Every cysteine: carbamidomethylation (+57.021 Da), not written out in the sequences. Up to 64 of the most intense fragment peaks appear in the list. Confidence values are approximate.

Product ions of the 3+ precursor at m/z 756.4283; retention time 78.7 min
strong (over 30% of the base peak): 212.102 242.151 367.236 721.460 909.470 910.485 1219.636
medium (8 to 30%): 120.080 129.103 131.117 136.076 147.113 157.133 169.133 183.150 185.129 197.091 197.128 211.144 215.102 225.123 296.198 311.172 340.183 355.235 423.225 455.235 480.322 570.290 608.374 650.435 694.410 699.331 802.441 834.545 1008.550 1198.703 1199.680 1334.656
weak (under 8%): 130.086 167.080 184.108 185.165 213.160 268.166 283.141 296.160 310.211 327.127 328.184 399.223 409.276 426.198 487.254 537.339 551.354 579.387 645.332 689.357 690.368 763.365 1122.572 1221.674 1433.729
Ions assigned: 147.113 = y1 | 423.225 = y3 | 570.290 = y4 | 699.331 = y5 | 909.470 = y7 | 455.235 = y7(2+) | 1008.550 = y8 | 1122.572 = y9 | 1219.636 = y10 | 1334.656 = y11 | 1433.729 = y12 | 242.151 = b2 | 355.235 = b3 | 551.354 = b5 | 650.435 = b6 | 721.460 = b7 | 834.545 = b8 | 129.103 = y1-H2O | 130.086 = y1-NH3 | 225.123 = b2-NH3 | 157.133 = int AI-CO | 169.133 = int PV-CO | 183.150 = int IP-CO | 184.108 = int PN-CO | 185.129 = int AI | 185.165 = int IV-CO | 197.128 = int PV | 211.144 = int IP | 212.102 = int PN | 213.160 = int IV | 215.102 = int VD | 296.198 = int PVV | 310.211 = int IPV | 311.172 = int PNV | 327.127 = int DPN | 328.184 = int IVD | 367.236 = int PVVA | 399.223 = int AIVD | 426.198 = int VDPN | 487.254 = int PLEF | 579.387 = int PVVAIV | 763.365 = int PLEFFE | 120.080 = imm(F)
Call: LQIPVVAIVDPNVPLEFFEK, probability 99%
Chemical formula: C109H171N23O29
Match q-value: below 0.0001
Neutral mass: 2266.263 Da

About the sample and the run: The sample under study is from Arabidopsis thaliana. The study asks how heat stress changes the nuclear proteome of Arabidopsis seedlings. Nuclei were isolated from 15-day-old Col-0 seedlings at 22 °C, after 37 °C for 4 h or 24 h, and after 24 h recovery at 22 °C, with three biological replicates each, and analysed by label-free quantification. Digestion: trypsin. The experiment used Q Exactive Plus as its mass spectrometer.